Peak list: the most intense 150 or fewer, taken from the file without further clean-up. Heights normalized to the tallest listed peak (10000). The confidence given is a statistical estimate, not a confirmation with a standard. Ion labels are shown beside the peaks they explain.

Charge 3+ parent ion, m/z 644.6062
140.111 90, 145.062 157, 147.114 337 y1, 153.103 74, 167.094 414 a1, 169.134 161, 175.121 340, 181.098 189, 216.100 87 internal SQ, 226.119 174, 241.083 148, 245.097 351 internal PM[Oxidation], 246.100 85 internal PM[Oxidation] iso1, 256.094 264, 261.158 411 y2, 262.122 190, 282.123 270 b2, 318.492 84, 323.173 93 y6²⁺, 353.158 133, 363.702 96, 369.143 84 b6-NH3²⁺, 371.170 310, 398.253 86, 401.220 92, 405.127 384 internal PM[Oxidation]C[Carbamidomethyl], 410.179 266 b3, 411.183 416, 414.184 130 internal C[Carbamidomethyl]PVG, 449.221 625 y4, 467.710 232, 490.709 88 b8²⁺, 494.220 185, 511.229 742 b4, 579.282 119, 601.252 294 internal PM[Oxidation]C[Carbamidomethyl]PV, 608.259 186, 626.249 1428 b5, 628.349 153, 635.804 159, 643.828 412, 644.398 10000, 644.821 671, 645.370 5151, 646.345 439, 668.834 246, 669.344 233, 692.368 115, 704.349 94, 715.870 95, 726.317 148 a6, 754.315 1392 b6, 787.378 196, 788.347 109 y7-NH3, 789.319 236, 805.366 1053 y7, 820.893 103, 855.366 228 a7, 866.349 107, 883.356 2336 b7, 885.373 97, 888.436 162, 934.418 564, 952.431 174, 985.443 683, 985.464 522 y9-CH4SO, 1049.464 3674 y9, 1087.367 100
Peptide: [Carbamidomethyl]-HSQTDQEPM[Oxidation]C[Carbamidomethyl]PVGMNK [tentative, 60%]; alternatively H[Carbamidomethyl]SQTDQEPM[Oxidation]C[Carbamidomethyl]PVGMNK [doubtful, 5%]; alternatively [Carbamidomethyl]-HSQTDQEP[Oxidation]MC[Carbamidomethyl]PVGMNK [doubtful, 5%]
The peaks do not settle the modification site.

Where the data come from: Derived from Homo sapiens. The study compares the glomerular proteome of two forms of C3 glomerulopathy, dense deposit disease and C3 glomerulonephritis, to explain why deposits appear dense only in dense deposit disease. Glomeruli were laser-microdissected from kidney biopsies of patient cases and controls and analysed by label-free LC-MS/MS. Experimental condition: material: laser-microdissected glomeruli (FFPE kidney biopsy); clinical group: dense deposit disease. Digestion protease: trypsin.